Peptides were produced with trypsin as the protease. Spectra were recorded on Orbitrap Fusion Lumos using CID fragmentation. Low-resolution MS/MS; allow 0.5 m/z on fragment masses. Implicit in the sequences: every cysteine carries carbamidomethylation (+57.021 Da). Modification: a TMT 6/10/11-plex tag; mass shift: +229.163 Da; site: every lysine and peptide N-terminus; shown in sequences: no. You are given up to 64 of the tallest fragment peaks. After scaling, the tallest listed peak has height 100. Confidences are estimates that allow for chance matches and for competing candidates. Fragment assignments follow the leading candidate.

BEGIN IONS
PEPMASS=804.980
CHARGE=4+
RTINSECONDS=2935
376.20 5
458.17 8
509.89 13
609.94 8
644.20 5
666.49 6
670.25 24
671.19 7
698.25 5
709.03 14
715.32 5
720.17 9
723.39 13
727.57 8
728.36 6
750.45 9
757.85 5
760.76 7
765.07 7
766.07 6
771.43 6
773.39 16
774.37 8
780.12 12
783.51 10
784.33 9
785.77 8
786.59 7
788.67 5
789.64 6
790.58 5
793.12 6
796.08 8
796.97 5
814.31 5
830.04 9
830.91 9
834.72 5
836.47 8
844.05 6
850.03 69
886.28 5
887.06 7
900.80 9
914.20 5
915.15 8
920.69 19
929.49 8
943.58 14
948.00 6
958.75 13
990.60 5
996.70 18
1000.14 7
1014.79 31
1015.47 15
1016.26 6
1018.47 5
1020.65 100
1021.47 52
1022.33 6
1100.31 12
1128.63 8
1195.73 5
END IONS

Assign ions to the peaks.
[(376.20, "y1 +K"), (509.89, "y5^2"), (723.39, "y9^2"), (780.12, "y10^2 +L"), (836.47, "y11^2 +L"), (900.80, "y12^2 +E"), (720.17, "y13^3 +K"), (850.03, "y16^3 +LYL"), (920.69, "y18^3 +PD"), (958.75, "y19^3 +N"), (458.17, "b2 +NN"), (670.25, "b4 +PD"), (783.51, "b5 +L"), (709.03, "b8^2 +YLK"), (830.04, "b10^2 +EL"), (943.58, "b12^2 +LN"), (1000.14, "b13^2 +L"), (1100.31, "b15^2 +AE"), (929.49, "b6-17"), (773.39, "b9^2 or y3-17"), (671.19, "b4 13C")]

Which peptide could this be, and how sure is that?
NNPDLYLKELLNLAENNKGK
Confidence: 0.99
Close rivals: none found

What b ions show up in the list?
b2, b4, b5, b8, b10, b12, b13 and b15.

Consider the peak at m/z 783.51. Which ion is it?
Ion: b5. m/z: 783.51. Corresponds to the first 5 residues (NNPDL), charge 1+.

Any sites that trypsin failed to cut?
n = 2; after K8 and K18.